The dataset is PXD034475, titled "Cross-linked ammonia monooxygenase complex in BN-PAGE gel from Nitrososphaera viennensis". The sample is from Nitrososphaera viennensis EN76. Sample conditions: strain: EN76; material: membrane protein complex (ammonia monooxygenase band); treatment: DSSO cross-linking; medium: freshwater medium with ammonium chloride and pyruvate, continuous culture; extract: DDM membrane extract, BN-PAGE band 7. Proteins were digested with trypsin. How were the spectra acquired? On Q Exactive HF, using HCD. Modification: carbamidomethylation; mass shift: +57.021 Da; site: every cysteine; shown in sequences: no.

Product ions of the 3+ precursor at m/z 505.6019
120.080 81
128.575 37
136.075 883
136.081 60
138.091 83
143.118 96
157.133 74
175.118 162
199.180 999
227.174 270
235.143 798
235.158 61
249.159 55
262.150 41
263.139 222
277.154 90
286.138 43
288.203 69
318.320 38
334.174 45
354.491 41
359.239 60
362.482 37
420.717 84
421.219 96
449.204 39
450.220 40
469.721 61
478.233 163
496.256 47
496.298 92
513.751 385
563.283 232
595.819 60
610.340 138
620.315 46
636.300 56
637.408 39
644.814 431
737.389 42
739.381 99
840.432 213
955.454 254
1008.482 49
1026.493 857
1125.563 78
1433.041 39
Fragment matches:
| m/z | ion |
|---|---|
| 199.18 | a(2) |
| 136.08 | Y immonium |
| 1026.49 | y(9) |
| 235.14 | int(YV-CO) |
| 644.81 | y(11)++ |
| 513.75 | y(9)++ |
| 227.17 | b(2) |
| 955.45 | y(8) |
| 563.28 | y(10)++ |
| 263.14 | int(YV) |
| 840.43 | y(7) |
| 478.23 | y(8)++ |
| 175.12 | y(1) |
| 610.34 | y(5) |
| 739.38 | y(6) |
| 496.30 | y(4) |
| 277.15 | int(IY) |
| 420.72 | y(7)++ |
| 1125.56 | y(10) |
| 288.20 | y(2) |
| 469.72 | y(8)-NH3++ |
| 359.24 | y(3) |
| 636.30 | y(11)-NH3++ |
| 249.16 | int(IY-CO) |
| 1008.48 | y(9)-H2O |
| 334.17 | int(YVA) |
| 286.14 | int(VAD) |
| 449.20 | int(YVAD) |
Sequence: IIYVADTENHALR 0.99
PTMs: none
Chemical formula: C67H107N19O21
Error: -3.3 ppm
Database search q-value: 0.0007
Taxon: Nitrososphaera viennensis
Neutral mass: 1513.784 Da
Residues the ladder does not order: none